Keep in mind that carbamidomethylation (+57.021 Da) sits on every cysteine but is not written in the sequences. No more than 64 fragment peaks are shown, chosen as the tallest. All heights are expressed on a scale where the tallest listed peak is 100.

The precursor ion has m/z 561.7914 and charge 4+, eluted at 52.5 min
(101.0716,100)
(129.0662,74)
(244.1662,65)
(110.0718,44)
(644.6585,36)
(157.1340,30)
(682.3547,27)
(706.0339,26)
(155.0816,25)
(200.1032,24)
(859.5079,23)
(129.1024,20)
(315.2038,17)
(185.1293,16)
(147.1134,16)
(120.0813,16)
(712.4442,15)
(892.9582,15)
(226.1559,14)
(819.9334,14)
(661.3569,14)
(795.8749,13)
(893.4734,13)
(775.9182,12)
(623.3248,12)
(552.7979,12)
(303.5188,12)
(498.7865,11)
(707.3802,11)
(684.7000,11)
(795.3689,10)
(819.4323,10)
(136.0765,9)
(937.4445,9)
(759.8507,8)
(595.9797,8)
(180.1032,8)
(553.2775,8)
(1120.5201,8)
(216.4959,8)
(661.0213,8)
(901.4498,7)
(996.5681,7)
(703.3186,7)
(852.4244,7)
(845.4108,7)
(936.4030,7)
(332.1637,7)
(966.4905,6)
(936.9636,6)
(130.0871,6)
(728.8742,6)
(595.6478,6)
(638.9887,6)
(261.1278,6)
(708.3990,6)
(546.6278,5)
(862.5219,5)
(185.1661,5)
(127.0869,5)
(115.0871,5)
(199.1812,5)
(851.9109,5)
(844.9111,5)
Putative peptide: GAALM[Oxidation]FSHGFNVHFGQIVAPK
Reliability: 99%
Other possibilities: none in contention
Modifications: oxidation on M5 | Elemental formula: C104H154N28O26S | Explained intensity: 73% | Cleavages seen: 14 of 20 | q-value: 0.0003 | From protein: Ketol-acid reductoisomerase (NADP(+)) (ilvC, A0ABT6TK08) | Order not shown by the fragments: G1-A2, G9-V12, Q16-V18
Peak assignments:
(101.0716,100) [a2]
(129.0662,74) [b2]
(244.1662,65) [y2]
(110.0718,44) [imm. H]
(644.6585,36) [y17+++]
(157.1340,30) [internal AL-CO]
(682.3547,27) [y18+++]
(706.0339,26) [y19+++]
(155.0816,25) [none]
(200.1032,24) [b3]
(859.5079,23) [y8]
(129.1024,20) [y1-H2O]
(315.2038,17) [y3]
(185.1293,16) [internal AL]
(147.1134,16) [y1]
(120.0813,16) [imm. F]
(712.4442,15) [y7]
(892.9582,15) [y16++]
(226.1559,14) [y2-H2O]
(819.9334,14) [y15++ 13C]
(661.3569,14) [none]
(795.8749,13) [b15++ 13C]
(893.4734,13) [none]
(775.9182,12) [y14++]
(623.3248,12) [none]
(552.7979,12) [none]
(303.5188,12) [none]
(498.7865,11) [y9++]
(707.3802,11) [y13++]
(684.7000,11) [none]
(795.3689,10) [b15++]
(819.4323,10) [y15++]
(136.0765,9) [none]
(937.4445,9) [none]
(759.8507,8) [none]
(595.9797,8) [y16+++ 13C]
(180.1032,8) [none]
(553.2775,8) [none]
(1120.5201,8) [none]
(216.4959,8) [none]
(661.0213,8) [none]
(901.4498,7) [none]
(996.5681,7) [y9]
(703.3186,7) [none]
(852.4244,7) [none]
(845.4108,7) [none]
(936.4030,7) [none]
(332.1637,7) [internal ALM[Oxidation]]
(966.4905,6) [y17++]
(936.9636,6) [none]
(130.0871,6) [y1-NH3]
(728.8742,6) [none]
(595.6478,6) [y16+++]
(638.9887,6) [none]
(261.1278,6) [internal LM[Oxidation]]
(708.3990,6) [none]
(546.6278,5) [y15+++]
(862.5219,5) [none]
(185.1661,5) [none]
(127.0869,5) [none]
(115.0871,5) [none]
(199.1812,5) [none]
(851.9109,5) [none]
(844.9111,5) [none]

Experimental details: Material from Cohnella sp. was analysed. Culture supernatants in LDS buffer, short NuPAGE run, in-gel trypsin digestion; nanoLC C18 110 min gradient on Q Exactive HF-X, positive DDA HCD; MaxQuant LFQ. The sample: strain: 56 VKM B-36720; genome: JAZDQE000000000; material: culture supernatant (secretome); extract: in-gel tryptic digest. Digestion: trypsin. These are HCD spectra.